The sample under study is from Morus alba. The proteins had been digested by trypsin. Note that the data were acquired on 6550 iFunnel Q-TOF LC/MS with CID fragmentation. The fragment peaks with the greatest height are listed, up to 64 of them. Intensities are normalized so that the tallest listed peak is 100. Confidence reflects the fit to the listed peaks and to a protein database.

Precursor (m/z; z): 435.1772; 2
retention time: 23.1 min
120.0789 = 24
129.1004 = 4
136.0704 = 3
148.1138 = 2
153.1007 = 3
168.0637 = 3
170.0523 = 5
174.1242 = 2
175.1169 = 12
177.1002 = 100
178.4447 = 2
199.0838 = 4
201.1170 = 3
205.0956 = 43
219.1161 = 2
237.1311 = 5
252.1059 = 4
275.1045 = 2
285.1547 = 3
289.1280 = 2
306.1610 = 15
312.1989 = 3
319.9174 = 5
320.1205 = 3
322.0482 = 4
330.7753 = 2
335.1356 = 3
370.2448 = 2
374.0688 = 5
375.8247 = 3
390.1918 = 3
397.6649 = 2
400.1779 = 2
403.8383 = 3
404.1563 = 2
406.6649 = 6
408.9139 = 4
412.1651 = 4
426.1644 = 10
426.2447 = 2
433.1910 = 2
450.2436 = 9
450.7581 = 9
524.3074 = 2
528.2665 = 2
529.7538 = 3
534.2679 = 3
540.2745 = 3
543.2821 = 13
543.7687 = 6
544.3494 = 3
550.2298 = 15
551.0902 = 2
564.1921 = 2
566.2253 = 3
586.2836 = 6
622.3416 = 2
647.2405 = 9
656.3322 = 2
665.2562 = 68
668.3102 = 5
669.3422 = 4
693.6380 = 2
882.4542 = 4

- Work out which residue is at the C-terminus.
  R, that is, arginine.

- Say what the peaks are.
  y1 +R 175.1169 | y2 +M 306.1610 | y4 +DE 550.2298 | y5 +D 665.2562 | y6²⁺ +F 406.6649 | b2 +GF 205.0956 | b3 +D 320.1205 | b5 +DE 564.1921 | y2-NH3 289.1280 | y5-H2O 647.2405 | y6-H2O²⁺ 397.6649 | a2 177.1002 | parent-H2O²⁺ 426.1644 | Imm-F 120.0789

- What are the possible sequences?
  GFDDEMR (prob. 95%)

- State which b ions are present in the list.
  b2, b3 and b5.

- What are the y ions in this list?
  y1, y2, y4, y5 and y6.